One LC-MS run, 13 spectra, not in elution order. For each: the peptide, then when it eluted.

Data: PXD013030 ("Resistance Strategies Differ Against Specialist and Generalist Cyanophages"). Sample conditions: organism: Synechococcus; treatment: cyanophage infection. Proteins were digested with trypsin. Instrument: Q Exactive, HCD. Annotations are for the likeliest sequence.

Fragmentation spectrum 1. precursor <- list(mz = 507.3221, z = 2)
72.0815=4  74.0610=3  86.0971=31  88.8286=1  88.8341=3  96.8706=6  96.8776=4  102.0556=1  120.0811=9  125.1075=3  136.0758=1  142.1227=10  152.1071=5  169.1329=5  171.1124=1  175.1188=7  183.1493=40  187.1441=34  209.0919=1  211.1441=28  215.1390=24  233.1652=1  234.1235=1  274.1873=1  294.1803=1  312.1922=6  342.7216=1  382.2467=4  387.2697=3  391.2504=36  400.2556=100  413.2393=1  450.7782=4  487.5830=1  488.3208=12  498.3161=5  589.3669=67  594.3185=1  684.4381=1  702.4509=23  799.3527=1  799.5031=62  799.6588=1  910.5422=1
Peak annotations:
V immonium	72.0815
T immonium	74.0610
L/I immonium	86.0971
y1	175.1188
int(PL-CO)	183.1493
a2	187.1441
int(PL)	211.1441
b2	215.1390
y2	274.1873
b3-H2O	294.1803
b3	312.1922
y6-H2O++	342.7216
y3	387.2697
y7-H2O++	391.2504
y7++	400.2556
int(TPLT)	413.2393
y8++	450.7782
y4	488.3208
parent-H2O++	498.3161
y5	589.3669
y6-H2O	684.4381
y6	702.4509
y7	799.5031
Rank 1: LTPLTTIVR
Probability: 0.99
Eluted at 135.8 min

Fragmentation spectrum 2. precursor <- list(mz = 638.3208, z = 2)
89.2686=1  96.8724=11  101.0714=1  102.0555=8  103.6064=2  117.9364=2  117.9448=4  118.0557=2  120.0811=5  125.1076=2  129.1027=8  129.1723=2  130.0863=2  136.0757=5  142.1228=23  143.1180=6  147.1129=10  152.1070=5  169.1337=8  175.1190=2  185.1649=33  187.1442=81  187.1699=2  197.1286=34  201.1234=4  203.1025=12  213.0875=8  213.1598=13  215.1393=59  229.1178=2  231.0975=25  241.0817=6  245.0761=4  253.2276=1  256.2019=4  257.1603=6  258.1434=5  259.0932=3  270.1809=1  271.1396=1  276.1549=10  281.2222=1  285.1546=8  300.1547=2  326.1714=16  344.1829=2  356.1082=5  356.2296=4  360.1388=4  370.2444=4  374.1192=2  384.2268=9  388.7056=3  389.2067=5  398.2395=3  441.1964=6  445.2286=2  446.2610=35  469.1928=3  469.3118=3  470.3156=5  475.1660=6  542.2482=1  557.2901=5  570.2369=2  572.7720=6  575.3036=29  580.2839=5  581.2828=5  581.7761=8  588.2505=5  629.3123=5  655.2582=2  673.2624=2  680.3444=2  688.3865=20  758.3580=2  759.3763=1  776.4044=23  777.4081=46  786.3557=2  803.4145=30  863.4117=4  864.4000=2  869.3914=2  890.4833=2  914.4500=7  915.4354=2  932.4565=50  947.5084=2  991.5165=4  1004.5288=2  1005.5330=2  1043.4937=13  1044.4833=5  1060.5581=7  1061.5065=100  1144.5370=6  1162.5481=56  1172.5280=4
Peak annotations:
E immonium	102.0555
y1-H2O	129.1027
y1-NH3	130.0863
y1	147.1129
a2	187.1442
b2-H2O	197.1286
int(DI-CO)	201.1234
int(TE-CO)	203.1025
int(TE-H2O)	213.0875
b2	215.1393
int(DI)	229.1178
int(TE)	231.0975
int(EE-H2O)	241.0817
int(ED)	245.0761
y2-H2O	258.1434
int(EE)	259.0932
y2	276.1549
int(IEG)	300.1547
b3-H2O	326.1714
b3	344.1829
int(EED-H2O)	356.1082
int(TEE)	360.1388
int(EED)	374.1192
y4	446.2610
int(TEED)	475.1660
y5-H2O	557.2901
b5-H2O	570.2369
y10-H2O++	572.7720
y5	575.3036
y10++	581.7761
b5	588.2505
parent-H2O++	629.3123
y6	688.3865
y7	803.4145
b8-H2O	869.3914
y8-H2O	914.4500
y8-NH3	915.4354
y8	932.4565
y9-H2O	1043.4937
y9	1061.5065
y10-H2O	1144.5370
y10	1162.5481
Rank 1: ITEEDIEGLEK
Probability: 0.99
Probably co-isolated: VIGGGLPVGAYGGR/2 at m/z 636.86, with y1 175.1190, b2 213.1598, b3 270.1809, b5 384.2268, y6 580.2839, y8 776.4044, y12 1060.5581
Eluted at 129.3 min

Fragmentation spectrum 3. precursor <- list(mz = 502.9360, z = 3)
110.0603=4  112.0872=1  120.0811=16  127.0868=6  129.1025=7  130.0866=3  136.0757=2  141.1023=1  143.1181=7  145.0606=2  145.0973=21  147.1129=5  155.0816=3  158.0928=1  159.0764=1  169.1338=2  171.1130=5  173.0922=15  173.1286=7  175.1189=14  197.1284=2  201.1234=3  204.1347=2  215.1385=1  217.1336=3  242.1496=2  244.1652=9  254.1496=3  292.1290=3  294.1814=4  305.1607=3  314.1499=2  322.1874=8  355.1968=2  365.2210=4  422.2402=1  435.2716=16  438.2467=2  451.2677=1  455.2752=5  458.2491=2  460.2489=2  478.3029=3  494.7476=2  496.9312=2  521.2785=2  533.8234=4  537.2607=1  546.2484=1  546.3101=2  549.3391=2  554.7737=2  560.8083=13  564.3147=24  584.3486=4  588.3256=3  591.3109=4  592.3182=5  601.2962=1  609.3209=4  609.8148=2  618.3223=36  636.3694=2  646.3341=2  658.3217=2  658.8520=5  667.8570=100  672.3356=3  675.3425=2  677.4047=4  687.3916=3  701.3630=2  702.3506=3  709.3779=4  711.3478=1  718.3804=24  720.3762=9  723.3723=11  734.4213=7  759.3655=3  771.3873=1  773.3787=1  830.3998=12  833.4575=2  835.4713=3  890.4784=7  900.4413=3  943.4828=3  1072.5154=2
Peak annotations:
R-NH3 immonium	112.0872
F immonium	120.0811
int(GL-CO)	143.1181
a2	145.0973
b2-H2O	155.0816
y1-NH3	158.0928
int(TG)	159.0764
int(GL)	171.1130
b2	173.0922
int(TV-CO)	173.1286
y1	175.1189
int(TV)	201.1234
a3	244.1652
b3-H2O	254.1496
y2-NH3	305.1607
y2	322.1874
y3	435.2716
parent-H2O+++	496.9312
y9++	560.8083
y4	564.3147
y10-H2O++	609.3209
y10-NH3++	609.8148
y10++	618.3223
y11-H2O++	658.8520
y11++	667.8570
b6	672.3356
y5	677.4047
y12-H2O++	709.3779
y12++	718.3804
y6	734.4213
b7	773.3787
b8	830.3998
y7	835.4713
b9	943.4828
Rank 1: ATVDRETGLELFR
Probability: 0.99
Eluted at 137.7 min

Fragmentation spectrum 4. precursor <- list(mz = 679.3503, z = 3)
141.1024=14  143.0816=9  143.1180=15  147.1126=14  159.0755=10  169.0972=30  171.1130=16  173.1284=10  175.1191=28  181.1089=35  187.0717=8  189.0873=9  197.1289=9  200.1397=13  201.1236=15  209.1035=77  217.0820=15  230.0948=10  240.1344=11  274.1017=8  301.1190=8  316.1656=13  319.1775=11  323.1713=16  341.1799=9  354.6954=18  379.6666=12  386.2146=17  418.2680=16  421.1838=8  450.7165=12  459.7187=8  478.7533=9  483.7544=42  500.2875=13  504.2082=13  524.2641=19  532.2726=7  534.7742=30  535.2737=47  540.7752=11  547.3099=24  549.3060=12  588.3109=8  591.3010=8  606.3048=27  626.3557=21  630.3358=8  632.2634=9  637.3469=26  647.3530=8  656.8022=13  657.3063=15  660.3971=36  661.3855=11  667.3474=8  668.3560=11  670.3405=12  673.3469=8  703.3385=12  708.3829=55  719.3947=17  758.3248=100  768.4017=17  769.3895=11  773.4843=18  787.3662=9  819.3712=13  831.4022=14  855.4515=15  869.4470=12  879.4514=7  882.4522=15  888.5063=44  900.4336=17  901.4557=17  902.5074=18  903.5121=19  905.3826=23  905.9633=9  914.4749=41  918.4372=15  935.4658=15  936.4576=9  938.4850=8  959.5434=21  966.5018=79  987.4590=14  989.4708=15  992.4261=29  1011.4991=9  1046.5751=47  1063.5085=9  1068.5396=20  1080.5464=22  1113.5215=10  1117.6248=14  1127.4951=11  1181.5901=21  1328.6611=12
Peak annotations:
y1	175.1191
a2	181.1089
b2	209.1035
int(APA)	240.1344
int(PAF)	316.1656
b6++	319.1775
b7++	354.6954
b9++	478.7533
y8++	483.7544
int(PAFLA)	500.2875
b5	524.2641
y9++	540.7752
y10++	591.3010
b6	637.3469
int(PAFLAF)	647.3530
y5	667.3474
parent-H2O+++	673.3469
b7	708.3829
y6	768.4017
b8	855.4515
y7	869.4470
y16-NH3++	905.9633
y16++	914.4749
b9-H2O	938.4850
y8	966.5018
y9-NH3	1063.5085
y9	1080.5464
y10	1181.5901
y11	1328.6611
Rank 1: HAPAFLAFTNPTTNSYKR
Probability: 0.99
Eluted at 135.7 min

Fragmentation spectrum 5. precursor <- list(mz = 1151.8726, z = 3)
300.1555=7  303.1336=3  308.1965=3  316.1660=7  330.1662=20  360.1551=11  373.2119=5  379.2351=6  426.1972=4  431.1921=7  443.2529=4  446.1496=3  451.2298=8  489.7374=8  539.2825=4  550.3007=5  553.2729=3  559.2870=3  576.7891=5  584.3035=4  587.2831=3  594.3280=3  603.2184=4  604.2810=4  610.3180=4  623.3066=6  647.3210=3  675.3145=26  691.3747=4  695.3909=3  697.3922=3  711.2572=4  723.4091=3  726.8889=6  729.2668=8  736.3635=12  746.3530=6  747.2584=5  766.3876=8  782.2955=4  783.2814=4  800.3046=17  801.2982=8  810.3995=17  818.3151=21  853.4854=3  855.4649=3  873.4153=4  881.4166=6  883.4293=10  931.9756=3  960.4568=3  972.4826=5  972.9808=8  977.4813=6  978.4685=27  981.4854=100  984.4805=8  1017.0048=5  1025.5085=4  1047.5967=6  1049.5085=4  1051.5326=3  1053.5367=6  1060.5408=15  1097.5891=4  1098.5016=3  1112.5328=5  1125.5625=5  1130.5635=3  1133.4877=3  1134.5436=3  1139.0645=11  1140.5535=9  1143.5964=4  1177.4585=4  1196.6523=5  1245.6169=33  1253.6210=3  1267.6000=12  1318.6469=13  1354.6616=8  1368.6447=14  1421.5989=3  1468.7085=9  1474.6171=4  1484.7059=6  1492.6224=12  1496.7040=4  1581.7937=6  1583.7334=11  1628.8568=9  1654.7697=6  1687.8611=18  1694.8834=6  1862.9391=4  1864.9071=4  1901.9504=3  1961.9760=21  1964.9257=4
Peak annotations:
a3	303.1336
int(PPL)	308.1965
int(APF)	316.1660
int(PFD)	360.1551
int(APPL)	379.2351
int(APFD)	431.1921
b4	446.1496
y3	451.2298
y4	550.3007
y10++	576.7891
int(PPLASQ)	594.3280
int(PFDPF)	604.2810
int(PFDPFA)	675.3145
b7-H2O	729.2668
y6	736.3635
b8-H2O	800.3046
b8-NH3	801.2982
b8	818.3151
y7	883.4293
y18-H2O++	972.4826
y18-NH3++	972.9808
y18++	981.4854
y8	984.4805
y19++	1017.0048
y21-NH3++	1130.5635
y21++	1139.0645
b11	1177.4585
y11	1267.6000
y24++	1318.6469
y12	1368.6447
b13	1421.5989
b14-H2O	1474.6171
b14	1492.6224
y13	1496.7040
y14	1583.7334
y15	1654.7697
y17	1864.9071
y18	1961.9760
Rank 1: SQDDETAAPFDPFAPPLASQTDPATFGEVFER
Probability: 0.90
Eluted at 226.9 min

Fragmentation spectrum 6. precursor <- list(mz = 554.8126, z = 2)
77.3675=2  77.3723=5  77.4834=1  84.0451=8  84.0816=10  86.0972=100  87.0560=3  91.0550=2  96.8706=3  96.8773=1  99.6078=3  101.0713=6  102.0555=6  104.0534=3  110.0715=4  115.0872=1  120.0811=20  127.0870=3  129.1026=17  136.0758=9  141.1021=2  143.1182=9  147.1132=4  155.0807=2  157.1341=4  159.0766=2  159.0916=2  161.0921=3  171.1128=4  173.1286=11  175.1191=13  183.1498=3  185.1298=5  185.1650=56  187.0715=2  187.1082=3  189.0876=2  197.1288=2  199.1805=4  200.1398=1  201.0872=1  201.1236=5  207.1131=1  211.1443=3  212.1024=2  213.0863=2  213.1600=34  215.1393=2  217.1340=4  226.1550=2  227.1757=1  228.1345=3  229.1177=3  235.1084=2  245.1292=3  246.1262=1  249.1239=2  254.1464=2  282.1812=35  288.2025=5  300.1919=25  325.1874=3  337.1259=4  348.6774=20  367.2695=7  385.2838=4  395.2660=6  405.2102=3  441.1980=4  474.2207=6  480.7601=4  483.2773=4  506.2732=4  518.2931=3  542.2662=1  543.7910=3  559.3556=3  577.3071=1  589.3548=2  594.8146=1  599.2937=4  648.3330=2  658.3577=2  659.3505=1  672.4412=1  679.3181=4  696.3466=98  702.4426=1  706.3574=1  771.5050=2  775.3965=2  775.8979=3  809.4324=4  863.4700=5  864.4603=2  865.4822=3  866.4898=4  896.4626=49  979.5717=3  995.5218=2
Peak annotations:
L/I immonium	86.0972
F immonium	120.0811
int(PG-CO)	127.0870
Y immonium	136.0758
int(PG)	155.0807
int(SI-CO)	173.1286
y1	175.1191
int(IP-CO)	183.1498
a2	185.1650
int(VS)	187.1082
int(SI)	201.1236
int(IP)	211.1443
int(PGG)	212.1024
b2	213.1600
b3-H2O	282.1812
b3	300.1919
int(IPGG)	325.1874
y6++	348.6774
b4-H2O	395.2660
y5	599.2937
y6-NH3	679.3181
y6	696.3466
y7	809.4324
y8	896.4626
y9	995.5218
Rank 1: LVSIPGGFYR
Probability: 0.99
Eluted at 153.2 min

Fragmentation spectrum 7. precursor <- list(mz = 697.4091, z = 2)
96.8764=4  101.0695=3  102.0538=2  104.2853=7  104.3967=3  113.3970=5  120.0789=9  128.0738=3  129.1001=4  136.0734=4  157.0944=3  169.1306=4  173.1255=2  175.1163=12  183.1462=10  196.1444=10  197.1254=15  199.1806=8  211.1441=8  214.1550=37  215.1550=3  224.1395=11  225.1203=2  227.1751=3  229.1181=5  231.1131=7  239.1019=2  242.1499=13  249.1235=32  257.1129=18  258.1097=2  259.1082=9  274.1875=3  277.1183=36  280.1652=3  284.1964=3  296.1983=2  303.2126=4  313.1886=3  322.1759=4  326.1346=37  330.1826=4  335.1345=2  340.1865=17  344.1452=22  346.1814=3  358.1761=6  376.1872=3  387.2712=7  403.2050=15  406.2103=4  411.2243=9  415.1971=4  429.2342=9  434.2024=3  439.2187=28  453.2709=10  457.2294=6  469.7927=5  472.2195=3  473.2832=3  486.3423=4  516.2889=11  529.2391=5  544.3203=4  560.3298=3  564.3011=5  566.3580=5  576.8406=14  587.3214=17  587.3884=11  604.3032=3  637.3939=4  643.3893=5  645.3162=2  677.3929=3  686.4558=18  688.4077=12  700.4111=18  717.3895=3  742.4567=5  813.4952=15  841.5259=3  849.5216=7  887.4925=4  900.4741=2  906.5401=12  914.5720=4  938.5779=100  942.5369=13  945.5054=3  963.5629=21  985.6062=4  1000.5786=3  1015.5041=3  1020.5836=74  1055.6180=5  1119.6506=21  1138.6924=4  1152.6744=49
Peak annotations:
a1	101.0695
E immonium	102.0538
y1	175.1163
a2	214.1550
b2-H2O	224.1395
b2-NH3	225.1203
b2	242.1499
b3-NH3	322.1759
int(PLE)	340.1865
y3	346.1814
y4	403.2050
int(LPLE)	453.2709
y5	516.2889
b5-NH3	564.3011
int(PLELL)	566.3580
y11++	576.8406
y6	587.3214
int(PLELLA)	637.3939
b6-NH3	677.3929
parent-H2O++	688.4077
y7	700.4111
y8	813.4952
y9	942.5369
y10	1055.6180
y11	1152.6744
Rank 1: QLPLELLALGGNR
Probability: 0.90
Probably co-isolated: EFVGGGYVTVLVR/2 at m/z 698.38, with y2 274.1875, b2 277.1183, b3 376.1872, y3 387.2712, y4 486.3423, y5 587.3884, y6 686.4558, y7 849.5216, y8 906.5401, y9 963.5629, y10 1020.5836, y11 1119.6506
Eluted at 205.2 min

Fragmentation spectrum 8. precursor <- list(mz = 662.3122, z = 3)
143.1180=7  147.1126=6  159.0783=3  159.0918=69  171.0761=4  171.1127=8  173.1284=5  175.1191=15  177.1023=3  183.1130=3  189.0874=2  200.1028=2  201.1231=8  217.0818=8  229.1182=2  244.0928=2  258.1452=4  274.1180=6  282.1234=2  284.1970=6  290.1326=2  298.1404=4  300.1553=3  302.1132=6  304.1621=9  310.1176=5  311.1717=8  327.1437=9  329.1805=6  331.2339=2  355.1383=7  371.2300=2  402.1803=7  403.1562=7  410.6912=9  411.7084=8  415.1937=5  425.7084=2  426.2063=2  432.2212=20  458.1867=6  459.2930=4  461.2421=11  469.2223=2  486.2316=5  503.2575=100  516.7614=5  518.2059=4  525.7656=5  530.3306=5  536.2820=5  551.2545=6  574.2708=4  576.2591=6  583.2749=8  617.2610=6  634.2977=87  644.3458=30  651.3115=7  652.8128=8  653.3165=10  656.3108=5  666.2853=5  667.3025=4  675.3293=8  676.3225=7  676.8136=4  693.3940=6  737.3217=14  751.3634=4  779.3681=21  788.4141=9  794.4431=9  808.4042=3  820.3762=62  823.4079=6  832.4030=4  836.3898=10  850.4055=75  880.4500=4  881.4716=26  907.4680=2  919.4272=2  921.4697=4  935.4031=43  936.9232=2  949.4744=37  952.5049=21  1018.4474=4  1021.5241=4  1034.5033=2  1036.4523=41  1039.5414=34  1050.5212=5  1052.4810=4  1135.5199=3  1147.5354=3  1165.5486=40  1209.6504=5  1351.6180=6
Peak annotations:
a2	143.1180
W immonium	159.0918
b2	171.1127
int(VT-CO)	173.1284
y1	175.1191
int(VT-H2O)	183.1130
int(TD-CO)	189.0874
int(AQ)	200.1028
int(VT)	201.1231
int(TD)	217.0818
int(EV)	229.1182
int(DGA)	244.0928
int(DW-CO)	274.1180
b3	300.1553
int(DW)	302.1132
y2	304.1621
y6-NH3++	402.1803
y6++	410.6912
y3-NH3	415.1937
b9++	425.7084
y3	432.2212
y4-NH3	486.2316
y4	503.2575
b11-H2O++	516.7614
b11++	525.7656
b5	536.2820
b12-H2O++	574.2708
b12++	583.2749
y5	634.2977
b6	651.3115
parent-H2O+++	656.3108
b13++	676.3225
b8	779.3681
y6	820.3762
b9-H2O	832.4030
b9	850.4055
y7	935.4031
b10	949.4744
y8-H2O	1018.4474
y8	1036.4523
b11	1050.5212
y9	1135.5199
b12-H2O	1147.5354
b12	1165.5486
b13	1351.6180
Rank 1: IGEVHDGAAVTDWMAQER
Probability: 0.99
Eluted at 143.7 min

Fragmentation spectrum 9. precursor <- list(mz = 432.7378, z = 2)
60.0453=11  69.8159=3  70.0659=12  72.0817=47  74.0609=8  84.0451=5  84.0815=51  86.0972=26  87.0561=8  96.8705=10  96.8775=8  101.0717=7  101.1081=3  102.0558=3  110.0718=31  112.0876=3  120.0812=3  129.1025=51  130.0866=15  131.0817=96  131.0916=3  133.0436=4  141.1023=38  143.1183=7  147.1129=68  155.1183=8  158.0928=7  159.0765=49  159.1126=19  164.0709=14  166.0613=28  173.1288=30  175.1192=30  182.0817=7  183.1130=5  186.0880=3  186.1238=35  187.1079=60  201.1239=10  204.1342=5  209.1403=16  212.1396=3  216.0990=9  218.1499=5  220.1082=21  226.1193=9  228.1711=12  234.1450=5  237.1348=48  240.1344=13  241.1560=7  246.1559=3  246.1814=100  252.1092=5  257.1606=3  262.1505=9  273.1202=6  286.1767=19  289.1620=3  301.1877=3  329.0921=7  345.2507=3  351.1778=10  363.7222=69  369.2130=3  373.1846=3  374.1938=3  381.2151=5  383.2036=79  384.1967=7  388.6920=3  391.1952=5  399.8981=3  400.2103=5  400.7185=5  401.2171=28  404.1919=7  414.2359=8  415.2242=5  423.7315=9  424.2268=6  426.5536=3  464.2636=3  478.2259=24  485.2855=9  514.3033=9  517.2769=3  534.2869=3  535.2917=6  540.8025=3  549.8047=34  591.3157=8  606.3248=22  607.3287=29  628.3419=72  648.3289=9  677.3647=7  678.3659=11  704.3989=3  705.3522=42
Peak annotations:
P immonium	70.0659
V immonium	72.0817
E-H2O immonium	84.0451
L/I immonium	86.0972
N immonium	87.0561
E immonium	102.0558
H immonium	110.0718
R-NH3 immonium	112.0876
y1-NH3	158.0928
y1	175.1192
a2	209.1403
b2	237.1348
b3	351.1778
y6++	383.2036
y3	401.2171
parent-H2O++	423.7315
parent-NH3++	424.2268
b4	464.2636
y4	514.3033
y5	628.3419
Rank 1: VHNIPER
Probability: 0.99
Probably co-isolated: SAGGLSESR/2 at m/z 432.22, with b2 159.0765, b3 216.0990, y2 262.1505, b4 273.1202, y3 391.1952, y4 478.2259, y6 648.3289, y7 705.3522
Eluted at 47.4 min

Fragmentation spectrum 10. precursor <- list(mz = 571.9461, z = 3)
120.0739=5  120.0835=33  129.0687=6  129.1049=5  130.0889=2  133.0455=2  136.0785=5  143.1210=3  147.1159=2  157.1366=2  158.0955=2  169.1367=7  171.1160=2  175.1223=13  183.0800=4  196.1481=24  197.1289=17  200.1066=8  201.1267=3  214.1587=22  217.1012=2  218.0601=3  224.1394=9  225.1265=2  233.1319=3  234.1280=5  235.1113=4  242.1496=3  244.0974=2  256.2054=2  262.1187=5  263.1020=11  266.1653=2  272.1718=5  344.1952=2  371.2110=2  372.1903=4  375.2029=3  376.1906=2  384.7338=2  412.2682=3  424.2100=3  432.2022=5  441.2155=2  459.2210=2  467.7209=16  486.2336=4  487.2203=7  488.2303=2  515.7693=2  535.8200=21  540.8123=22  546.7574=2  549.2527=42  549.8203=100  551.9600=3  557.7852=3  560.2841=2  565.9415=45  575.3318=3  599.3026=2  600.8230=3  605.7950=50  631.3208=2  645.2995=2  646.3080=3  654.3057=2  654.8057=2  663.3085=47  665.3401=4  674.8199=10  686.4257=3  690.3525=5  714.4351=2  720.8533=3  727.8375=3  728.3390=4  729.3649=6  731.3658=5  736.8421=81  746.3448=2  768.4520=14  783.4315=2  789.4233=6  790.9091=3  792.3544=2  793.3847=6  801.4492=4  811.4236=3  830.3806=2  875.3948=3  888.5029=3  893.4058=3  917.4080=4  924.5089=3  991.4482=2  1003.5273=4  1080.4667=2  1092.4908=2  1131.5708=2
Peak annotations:
b2-H2O	224.1394
b2-NH3	225.1265
b2	242.1496
int(FD)	263.1020
b3-H2O	371.2110
b3-NH3	372.1903
y6++	424.2100
y3	432.2022
y7++	467.7209
b4-H2O	486.2336
b4-NH3	487.2203
y8++	549.2527
parent-H2O+++	565.9415
y9++	605.7950
y10-H2O++	654.3057
y10-H2O++ isotope	654.8057
y10++	663.3085
y11-H2O++	727.8375
y11-H2O++ isotope	728.3390
y11++	736.8421
y12++	793.3847
y6-NH3	830.3806
y7-NH3	917.4080
y8-NH3	1080.4667
Rank 1: QIFDLYSC[Carbamidomethyl]VRPC[Carbamidomethyl]R
Probability: 0.99
Eluted at 152.3 min

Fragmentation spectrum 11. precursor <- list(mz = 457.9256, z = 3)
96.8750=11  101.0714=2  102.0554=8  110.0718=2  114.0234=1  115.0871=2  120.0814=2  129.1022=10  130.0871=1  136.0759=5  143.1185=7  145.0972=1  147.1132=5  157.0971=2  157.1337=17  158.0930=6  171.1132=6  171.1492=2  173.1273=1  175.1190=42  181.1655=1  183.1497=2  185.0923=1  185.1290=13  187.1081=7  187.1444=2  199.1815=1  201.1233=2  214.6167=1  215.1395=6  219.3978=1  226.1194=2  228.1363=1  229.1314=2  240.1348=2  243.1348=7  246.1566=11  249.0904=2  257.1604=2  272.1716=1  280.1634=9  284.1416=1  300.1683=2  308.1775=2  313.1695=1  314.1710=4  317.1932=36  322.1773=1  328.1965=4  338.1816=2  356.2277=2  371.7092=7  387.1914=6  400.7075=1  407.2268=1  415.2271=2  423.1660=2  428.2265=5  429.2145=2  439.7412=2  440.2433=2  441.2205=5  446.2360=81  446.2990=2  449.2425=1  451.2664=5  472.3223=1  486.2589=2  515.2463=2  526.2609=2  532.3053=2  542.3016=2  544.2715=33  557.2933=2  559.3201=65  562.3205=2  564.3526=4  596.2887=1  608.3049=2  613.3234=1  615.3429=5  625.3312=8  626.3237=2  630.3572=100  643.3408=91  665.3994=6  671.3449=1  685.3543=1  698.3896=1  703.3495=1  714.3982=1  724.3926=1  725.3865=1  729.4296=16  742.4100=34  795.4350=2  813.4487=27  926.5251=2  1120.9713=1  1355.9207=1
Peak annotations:
Q immonium	101.0714
E immonium	102.0554
int(VA-CO)	143.1185
int(AL-CO)	157.1337
y1-NH3	158.0930
int(VA)	171.1132
y1	175.1190
int(AL)	185.1290
y4-H2O++	214.6167
int(LE-CO)	215.1395
y2-NH3	229.1314
b2-NH3	240.1348
int(LE)	243.1348
y2	246.1566
b2	257.1604
y5++	280.1634
y3-NH3	300.1683
b6-H2O++	313.1695
int(ALE)	314.1710
y3	317.1932
b6++	322.1773
b3	328.1965
b7++	371.7092
b8++	407.2268
b4	415.2271
y4-H2O	428.2265
y4-NH3	429.2145
y4	446.2360
b5-H2O	526.2609
b5	544.2715
y5	559.3201
y6-NH3	613.3234
a6	615.3429
b6-H2O	625.3312
y6	630.3572
b6	643.3408
b7-H2O	724.3926
b7-NH3	725.3865
y7	729.4296
b7	742.4100
b8-H2O	795.4350
b8	813.4487
b9	926.5251
Rank 1: KQASEVVALEAAR
Probability: 0.99
Eluted at 92.6 min

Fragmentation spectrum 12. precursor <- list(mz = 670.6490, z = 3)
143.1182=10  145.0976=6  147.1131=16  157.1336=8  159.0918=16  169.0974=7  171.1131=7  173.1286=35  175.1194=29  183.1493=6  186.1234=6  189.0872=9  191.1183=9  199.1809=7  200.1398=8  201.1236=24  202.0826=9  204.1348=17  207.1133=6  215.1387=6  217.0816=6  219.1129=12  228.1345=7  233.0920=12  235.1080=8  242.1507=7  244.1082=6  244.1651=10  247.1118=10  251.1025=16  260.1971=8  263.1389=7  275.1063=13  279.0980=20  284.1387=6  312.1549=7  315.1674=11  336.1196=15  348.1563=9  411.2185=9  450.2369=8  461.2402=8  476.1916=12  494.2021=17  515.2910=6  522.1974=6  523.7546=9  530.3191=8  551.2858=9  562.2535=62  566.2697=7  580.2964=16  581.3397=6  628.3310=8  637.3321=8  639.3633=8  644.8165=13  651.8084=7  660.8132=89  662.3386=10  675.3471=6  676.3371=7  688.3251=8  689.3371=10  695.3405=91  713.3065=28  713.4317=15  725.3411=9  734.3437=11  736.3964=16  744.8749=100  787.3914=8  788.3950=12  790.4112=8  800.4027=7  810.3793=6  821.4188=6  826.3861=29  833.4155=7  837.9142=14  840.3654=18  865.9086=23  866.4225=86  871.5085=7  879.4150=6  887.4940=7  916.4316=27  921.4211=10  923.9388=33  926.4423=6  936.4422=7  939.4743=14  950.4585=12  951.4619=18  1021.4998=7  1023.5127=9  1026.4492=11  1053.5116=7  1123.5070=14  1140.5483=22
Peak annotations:
W immonium	159.0918
y1	175.1194
a2	251.1025
b2	279.0980
b3	336.1196
a4	494.2021
b4	522.1974
y9++	523.7546
y4	530.3191
y10++	580.2964
y11++	644.8165
y12++	695.3405
y13++	744.8749
y14++	837.9142
y15++	866.4225
y16++	923.9388
Rank 1: YDGWVTELGESQDAQRR
Probability: 0.99
Eluted at 138.4 min

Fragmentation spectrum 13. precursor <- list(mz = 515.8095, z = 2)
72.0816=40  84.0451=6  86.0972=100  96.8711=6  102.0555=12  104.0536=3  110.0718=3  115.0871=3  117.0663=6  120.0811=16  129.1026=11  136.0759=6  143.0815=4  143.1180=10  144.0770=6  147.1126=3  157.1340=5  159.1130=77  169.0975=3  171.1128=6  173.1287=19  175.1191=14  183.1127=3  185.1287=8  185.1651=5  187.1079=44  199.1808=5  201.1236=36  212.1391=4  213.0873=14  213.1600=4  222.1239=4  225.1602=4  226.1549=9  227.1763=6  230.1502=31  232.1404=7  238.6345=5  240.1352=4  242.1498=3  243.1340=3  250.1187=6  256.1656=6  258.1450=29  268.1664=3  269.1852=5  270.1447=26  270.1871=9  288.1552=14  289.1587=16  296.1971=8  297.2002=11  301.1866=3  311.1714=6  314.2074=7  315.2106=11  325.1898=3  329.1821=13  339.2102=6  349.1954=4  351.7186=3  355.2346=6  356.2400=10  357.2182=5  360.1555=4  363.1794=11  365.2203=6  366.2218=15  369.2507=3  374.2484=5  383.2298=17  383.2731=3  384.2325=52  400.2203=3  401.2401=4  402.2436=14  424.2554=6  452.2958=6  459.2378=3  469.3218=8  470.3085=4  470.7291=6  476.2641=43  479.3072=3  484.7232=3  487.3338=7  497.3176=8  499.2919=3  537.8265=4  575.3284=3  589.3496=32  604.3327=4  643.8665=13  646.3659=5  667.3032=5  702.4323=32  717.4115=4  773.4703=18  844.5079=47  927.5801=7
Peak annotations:
V immonium	72.0816
L/I immonium	86.0972
M immonium	104.0536
int(AA-CO)	115.0871
int(AA)	143.0815
int(VA-CO)	143.1180
int(AL-CO)	157.1340
a2	159.1130
b2-H2O	169.0975
int(VA)	171.1128
y1	175.1191
int(AL)	185.1287
b2	187.1079
int(LL-CO)	199.1808
int(LL)	227.1763
a3	230.1502
y2	232.1404
b3-H2O	240.1352
int(VAA)	242.1498
int(AAL)	256.1656
b3	258.1450
a4	301.1866
b4-H2O	311.1714
b4	329.1821
y6++	351.7186
int(VAAL)	355.2346
y3	363.1794
int(AALL)	369.2507
b5-H2O	424.2554
y4-NH3	459.2378
y4	476.2641
y5	589.3496
y6	702.4323
y7	773.4703
y8	844.5079
Rank 1: SVAALLLMGR
Probability: 0.99
Eluted at 181.3 min